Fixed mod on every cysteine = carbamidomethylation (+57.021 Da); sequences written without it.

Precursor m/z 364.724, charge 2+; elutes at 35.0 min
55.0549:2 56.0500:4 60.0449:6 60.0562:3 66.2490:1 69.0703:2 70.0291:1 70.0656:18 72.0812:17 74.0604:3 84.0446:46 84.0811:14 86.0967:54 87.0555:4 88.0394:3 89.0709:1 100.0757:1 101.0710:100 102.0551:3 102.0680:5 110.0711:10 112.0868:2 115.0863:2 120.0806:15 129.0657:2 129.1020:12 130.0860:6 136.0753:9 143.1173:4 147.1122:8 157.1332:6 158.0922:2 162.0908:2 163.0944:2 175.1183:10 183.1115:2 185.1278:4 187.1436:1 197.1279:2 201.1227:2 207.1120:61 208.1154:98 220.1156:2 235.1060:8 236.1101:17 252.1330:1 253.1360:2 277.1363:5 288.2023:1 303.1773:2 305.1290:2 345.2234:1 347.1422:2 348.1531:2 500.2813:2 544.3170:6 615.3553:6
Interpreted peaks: y1 at 175.1183, y2 at 288.2023, y5 at 544.3170, y6 at 615.3553, b2 at 185.1278, y1-NH3 at 158.0922, a2 at 157.1332, immonium Q-NH3 at 84.0446, immonium L/I at 86.0967, immonium Q at 101.0710, immonium R-NH3 at 112.0868
Best match: LAGAQLR
Probability correct: 55%
Precursor neutral mass: 727.433 Da

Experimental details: Source organism: Mus musculus. Conditions of this sample: treatment: proximity labeling with Lamp1 bait. Protein cleavage by trypsin. Which instrument and fragmentation? Q Exactive and HCD.